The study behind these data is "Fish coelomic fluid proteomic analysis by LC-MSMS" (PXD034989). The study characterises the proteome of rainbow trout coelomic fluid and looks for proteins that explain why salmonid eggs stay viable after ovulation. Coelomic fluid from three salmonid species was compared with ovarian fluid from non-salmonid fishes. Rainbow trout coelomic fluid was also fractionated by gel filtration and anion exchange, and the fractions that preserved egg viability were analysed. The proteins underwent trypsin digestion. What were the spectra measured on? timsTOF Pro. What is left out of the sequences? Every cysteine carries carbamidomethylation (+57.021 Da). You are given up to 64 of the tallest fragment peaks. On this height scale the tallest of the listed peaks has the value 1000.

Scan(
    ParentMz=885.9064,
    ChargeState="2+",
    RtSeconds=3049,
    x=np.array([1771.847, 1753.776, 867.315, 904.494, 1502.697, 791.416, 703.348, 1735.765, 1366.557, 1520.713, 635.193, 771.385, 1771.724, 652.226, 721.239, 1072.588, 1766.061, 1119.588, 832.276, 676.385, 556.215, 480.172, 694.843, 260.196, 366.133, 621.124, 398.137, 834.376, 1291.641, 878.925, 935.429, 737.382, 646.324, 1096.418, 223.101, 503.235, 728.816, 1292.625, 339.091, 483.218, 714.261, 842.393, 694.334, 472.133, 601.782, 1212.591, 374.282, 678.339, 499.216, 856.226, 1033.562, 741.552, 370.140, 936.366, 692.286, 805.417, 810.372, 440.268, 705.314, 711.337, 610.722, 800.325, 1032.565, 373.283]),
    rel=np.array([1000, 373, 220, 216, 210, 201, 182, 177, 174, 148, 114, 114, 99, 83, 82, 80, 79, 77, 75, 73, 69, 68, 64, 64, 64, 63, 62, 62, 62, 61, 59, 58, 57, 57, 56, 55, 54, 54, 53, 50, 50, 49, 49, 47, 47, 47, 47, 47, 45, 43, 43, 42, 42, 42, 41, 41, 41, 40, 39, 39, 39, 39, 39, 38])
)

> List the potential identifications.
{"SYDNGDSQLDSSELLK": "near certain"}

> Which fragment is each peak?
260.196 y2, 373.283 y3, 676.385 y6, 791.416 y7, 904.494 y8, 1032.565 y9, 1119.588 y10, 1291.641 y12, 646.324 y12²⁺, 703.348 y13²⁺, 1520.713 y14, 842.393 y15²⁺, 366.133 b3, 480.172 b4, 652.226 b6, 867.315 b8, 694.334 y13-H2O²⁺, 694.843 y13-NH3²⁺, 1502.697 y14-H2O, 635.193 b6-NH3, 721.239 b7-H2O, 1033.562 y9 iso1